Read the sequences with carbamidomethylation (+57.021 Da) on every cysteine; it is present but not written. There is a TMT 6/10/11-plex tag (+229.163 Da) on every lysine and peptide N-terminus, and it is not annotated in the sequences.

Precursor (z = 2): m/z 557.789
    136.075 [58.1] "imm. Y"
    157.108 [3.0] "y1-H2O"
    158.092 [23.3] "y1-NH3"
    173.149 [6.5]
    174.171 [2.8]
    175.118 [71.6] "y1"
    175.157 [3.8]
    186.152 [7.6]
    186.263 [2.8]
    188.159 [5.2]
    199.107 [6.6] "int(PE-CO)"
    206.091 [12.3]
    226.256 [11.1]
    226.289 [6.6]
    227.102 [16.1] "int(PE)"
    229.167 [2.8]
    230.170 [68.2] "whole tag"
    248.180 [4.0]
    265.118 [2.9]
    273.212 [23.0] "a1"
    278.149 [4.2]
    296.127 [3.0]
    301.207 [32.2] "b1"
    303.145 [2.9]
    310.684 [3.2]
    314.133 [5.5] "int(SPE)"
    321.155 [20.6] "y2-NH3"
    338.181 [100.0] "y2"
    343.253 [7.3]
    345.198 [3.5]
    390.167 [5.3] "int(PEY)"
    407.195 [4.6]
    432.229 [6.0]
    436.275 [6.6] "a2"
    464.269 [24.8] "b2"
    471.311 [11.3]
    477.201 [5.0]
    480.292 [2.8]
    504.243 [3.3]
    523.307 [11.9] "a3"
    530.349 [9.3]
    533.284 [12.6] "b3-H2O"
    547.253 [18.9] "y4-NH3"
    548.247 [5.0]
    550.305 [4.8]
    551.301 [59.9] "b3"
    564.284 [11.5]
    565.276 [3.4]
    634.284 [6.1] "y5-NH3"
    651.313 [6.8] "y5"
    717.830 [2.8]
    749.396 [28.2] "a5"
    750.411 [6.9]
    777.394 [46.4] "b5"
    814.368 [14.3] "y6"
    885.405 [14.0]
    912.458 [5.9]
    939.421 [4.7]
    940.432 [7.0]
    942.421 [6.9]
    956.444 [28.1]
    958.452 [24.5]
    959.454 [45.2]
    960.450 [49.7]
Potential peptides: {"AYSPEYR": "fairly confident, 95%"}
Modified residues: only the fixed ones
Formula: C48[13C]4H76N11[15N]O15
Calculated mass: 1113.5658 Da
Explained intensity: 65%
Backbone bonds with an ion: 5 of 6
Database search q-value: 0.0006
Species: Homo sapiens
Residues whose order the peaks leave open: P4-E5

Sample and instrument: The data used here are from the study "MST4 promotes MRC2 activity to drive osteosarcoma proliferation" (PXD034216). Taxon: Homo sapiens. Sample conditions: strain: SaOS-2; material: osteosarcoma cells; tmt mix: MST4 overexpression and empty vector control, three replicates each. Enzymatic digestion was performed using trypsin. Acquisition details: instrument Orbitrap Fusion, fragmentation HCD.